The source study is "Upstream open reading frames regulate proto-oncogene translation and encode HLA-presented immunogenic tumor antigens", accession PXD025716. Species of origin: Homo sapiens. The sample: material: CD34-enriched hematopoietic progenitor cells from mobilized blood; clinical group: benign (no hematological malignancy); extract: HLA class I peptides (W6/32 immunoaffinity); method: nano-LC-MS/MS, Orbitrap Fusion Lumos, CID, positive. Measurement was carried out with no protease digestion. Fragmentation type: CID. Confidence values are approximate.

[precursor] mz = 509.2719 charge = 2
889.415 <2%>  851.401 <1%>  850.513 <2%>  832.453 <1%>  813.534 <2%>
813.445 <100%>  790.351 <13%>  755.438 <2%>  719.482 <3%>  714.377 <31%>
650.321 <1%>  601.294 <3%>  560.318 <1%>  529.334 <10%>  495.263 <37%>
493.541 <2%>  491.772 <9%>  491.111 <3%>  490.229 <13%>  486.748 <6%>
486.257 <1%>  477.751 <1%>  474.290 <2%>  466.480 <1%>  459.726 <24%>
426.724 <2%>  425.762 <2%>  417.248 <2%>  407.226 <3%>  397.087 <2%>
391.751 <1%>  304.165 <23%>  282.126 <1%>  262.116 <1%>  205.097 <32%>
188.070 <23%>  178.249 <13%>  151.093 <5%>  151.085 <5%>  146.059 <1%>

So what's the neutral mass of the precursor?
M = (m/z − 1.00728) × 2 = 1016.529 Da.

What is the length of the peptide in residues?
The peptide has 9 residues.

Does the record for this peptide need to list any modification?
Negative.

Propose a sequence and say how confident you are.
NASQSLLVW (prob. 90%)

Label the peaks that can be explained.
| m/z | ion |
|---|---|
| 813.445 | b8 |
| 205.097 | y1 |
| 714.377 | b7 |
| 304.165 | y2 |
| 601.294 | b6 |
| 417.248 | y3 |
| 832.453 | y7 |